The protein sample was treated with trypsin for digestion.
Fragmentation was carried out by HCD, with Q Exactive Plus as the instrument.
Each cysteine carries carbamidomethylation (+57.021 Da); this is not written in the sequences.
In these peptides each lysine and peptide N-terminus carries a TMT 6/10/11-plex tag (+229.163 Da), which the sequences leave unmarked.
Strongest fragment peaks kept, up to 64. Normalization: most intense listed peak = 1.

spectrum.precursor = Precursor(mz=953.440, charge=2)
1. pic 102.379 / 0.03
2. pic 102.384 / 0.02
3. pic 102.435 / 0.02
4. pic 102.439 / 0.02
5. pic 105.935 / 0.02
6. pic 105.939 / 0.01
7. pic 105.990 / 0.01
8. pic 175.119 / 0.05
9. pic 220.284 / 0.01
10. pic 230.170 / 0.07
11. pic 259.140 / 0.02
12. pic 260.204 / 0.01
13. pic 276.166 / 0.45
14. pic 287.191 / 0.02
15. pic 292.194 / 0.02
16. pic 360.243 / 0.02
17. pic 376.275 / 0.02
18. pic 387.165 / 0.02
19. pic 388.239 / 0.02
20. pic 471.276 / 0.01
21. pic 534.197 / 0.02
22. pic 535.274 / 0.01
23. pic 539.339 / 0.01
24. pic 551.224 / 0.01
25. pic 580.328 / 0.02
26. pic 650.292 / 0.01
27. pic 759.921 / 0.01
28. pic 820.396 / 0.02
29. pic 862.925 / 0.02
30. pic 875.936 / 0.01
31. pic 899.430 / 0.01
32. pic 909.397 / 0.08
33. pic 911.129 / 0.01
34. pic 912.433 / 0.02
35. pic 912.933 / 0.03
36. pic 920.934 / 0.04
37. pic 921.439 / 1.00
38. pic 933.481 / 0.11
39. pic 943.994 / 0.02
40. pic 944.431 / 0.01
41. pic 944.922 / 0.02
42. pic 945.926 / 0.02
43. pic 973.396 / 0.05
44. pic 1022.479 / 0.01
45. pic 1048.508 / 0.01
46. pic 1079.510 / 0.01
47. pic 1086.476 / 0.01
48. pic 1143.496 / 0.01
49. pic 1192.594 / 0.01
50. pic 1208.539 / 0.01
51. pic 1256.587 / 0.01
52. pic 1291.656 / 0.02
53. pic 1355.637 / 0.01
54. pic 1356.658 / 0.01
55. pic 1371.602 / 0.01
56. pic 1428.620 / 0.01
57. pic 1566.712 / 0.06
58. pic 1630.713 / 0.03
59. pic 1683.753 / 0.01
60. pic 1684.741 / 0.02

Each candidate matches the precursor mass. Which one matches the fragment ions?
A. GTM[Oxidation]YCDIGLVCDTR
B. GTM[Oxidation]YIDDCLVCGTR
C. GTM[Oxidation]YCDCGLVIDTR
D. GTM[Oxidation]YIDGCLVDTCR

A = GTM[Oxidation]YCDIGLVCDTR. The number of matched b and y ions is 17 for A, 8 for B, 11 for C and 11 for D.

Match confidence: 99%
Identified fragments: 175.119 = y1 | 230.170 = cleaved tag | 259.140 = y2-NH3 | 276.166 = y2 | 287.191 = b1 | 360.243 = a2 | 388.239 = b2 | 471.276 = b3-CH4SO | 534.197 = y4-NH3 | 535.274 = b3 | 551.224 = y4 | 650.292 = y5 | 820.396 = y7 | 909.397 = b6-CH4SO | 921.439 = precursor-CH4SO(2+) | 933.481 = y8 | 944.431 = precursor-H2O(2+) | 944.922 = precursor-NH3(2+) | 973.396 = b6 | 1022.479 = b7-CH4SO | 1048.508 = y9 | 1086.476 = b7 | 1143.496 = b8 | 1208.539 = y10 | 1256.587 = b9 | 1291.656 = b10-CH4SO | 1371.602 = y11 | 1566.712 = b12-CH4SO | 1630.713 = b12